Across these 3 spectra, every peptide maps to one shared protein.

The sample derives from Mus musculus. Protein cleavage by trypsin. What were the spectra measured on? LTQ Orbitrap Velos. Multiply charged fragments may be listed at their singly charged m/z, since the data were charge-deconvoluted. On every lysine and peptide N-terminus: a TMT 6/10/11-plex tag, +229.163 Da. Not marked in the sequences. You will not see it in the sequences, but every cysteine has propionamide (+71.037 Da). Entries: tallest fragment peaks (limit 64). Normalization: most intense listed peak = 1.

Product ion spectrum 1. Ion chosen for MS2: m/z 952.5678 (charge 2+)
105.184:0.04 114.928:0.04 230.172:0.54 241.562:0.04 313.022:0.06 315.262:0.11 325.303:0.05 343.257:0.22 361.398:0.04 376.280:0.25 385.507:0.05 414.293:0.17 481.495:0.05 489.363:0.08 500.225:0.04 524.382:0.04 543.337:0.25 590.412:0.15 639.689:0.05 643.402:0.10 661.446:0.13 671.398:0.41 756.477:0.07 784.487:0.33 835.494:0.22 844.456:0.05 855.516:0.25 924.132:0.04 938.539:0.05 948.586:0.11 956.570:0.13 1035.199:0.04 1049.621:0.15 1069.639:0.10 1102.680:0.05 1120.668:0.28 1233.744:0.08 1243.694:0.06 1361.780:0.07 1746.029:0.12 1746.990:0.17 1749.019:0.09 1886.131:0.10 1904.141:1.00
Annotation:
| m/z | ion |
|---|---|
| 376.28 | y1 +K |
| 489.36 | y2 +L |
| 590.41 | y3 +T |
| 661.45 | y4 +A |
| 835.49 | y5 +C |
| 948.59 | y6 +L |
| 1049.62 | y7 +T |
| 1120.67 | y8 +A |
| 1233.74 | y9 +I |
| 343.26 | b1 +L |
| 414.29 | b2 +A |
| 543.34 | b3 +E |
| 671.40 | b4 +Q |
| 784.49 | b5 +I |
| 855.52 | b6 +A |
| 956.57 | b7 +T |
| 1069.64 | b8 +L |
| 1243.69 | b9 +C |
| 938.54 | b7-H2O |
| 315.26 | a1 |
| 643.40 | a4 |
| 1904.14 | p |
| 230.17 | intact tag |
Interpretation: LAEQIATLCATLK, near certain, 99%

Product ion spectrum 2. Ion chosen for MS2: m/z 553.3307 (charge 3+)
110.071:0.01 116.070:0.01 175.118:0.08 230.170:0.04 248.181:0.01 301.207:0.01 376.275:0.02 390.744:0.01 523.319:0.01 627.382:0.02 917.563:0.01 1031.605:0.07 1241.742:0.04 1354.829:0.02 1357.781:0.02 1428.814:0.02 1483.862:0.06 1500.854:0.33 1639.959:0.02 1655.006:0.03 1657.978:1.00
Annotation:
| m/z | ion |
|---|---|
| 175.12 | y1 +R |
| 627.38 | y5 |
| 1357.78 | y9 |
| 301.21 | b1 +A |
| 917.56 | b4 +QMK |
| 1031.61 | b5 +N |
| 1241.74 | b7 +PI |
| 1354.83 | b8 +L |
| 1483.86 | b9 +E |
| 1657.98 | p |
| 230.17 | intact tag |
Interpretation: AQMKNPILER, near certain, 99%

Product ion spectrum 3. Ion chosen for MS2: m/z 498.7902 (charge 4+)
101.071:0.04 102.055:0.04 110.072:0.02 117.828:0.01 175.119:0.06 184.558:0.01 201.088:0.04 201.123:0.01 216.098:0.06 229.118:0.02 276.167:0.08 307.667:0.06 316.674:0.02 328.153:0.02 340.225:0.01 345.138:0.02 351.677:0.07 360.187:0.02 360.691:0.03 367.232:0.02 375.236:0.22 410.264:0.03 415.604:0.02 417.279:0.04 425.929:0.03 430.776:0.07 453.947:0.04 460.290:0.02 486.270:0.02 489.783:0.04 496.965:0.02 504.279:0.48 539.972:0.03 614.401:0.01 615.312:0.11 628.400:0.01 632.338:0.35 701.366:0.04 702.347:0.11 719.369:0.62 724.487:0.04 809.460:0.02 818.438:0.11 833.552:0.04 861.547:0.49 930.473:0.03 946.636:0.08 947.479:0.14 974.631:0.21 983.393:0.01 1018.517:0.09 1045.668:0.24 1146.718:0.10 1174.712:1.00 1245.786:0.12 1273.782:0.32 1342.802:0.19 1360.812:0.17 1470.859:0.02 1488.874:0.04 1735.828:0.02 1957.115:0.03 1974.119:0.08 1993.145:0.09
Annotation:
| m/z | ion |
|---|---|
| 175.12 | y1 +R |
| 276.17 | y2 +T |
| 375.24 | y3 +V |
| 504.28 | y4 +E |
| 632.34 | y5 +Q |
| 316.67 | y5^2 |
| 719.37 | y6 +S |
| 360.19 | y6^2 |
| 818.44 | y7 +V |
| 947.48 | y8 +E |
| 1018.52 | y9 +A |
| 367.23 | b1 +H |
| 724.49 | b2 +K |
| 861.55 | b3 +H |
| 974.63 | b4 +I |
| 1045.67 | b5 +A |
| 1174.71 | b6 +E |
| 1273.78 | b7 +V |
| 1360.81 | b8 +S |
| 1488.87 | b9 +Q |
| 496.97 | b9^3 |
| 809.46 | b10^2 +E |
| 539.97 | b10^3 |
| 486.27 | y4-H2O |
| 615.31 | y5-NH3 |
| 307.67 | y5-H2O^2 |
| 702.35 | y6-NH3 |
| 351.68 | y6-NH3^2 |
| 1342.80 | b8-H2O |
| 1470.86 | b9-H2O |
| 833.55 | a3 |
| 946.64 | a4 |
| 1146.72 | a6 |
| 1245.79 | a7 |
| 201.09 | int(AE) |
| 201.12 | int(VT) |
| 216.10 | int(SQ) |
| 229.12 | int(EV) |
| 345.14 | int(SQE) |
| 101.07 | immonium Q |
| 102.06 | immonium E |
| 110.07 | immonium H |
Interpretation: HKHIAEVSQEVTR, near certain, 99%

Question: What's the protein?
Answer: Syntaxin-binding protein 1 (Stxbp1, O08599).

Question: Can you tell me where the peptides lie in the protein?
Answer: AQMKNPILER (162-171), LAEQIATLCATLK (172-184), HKHIAEVSQEVTR (293-305).

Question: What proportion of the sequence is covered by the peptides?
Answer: Residues covered: 36; residues in the protein: 594; coverage: 6%.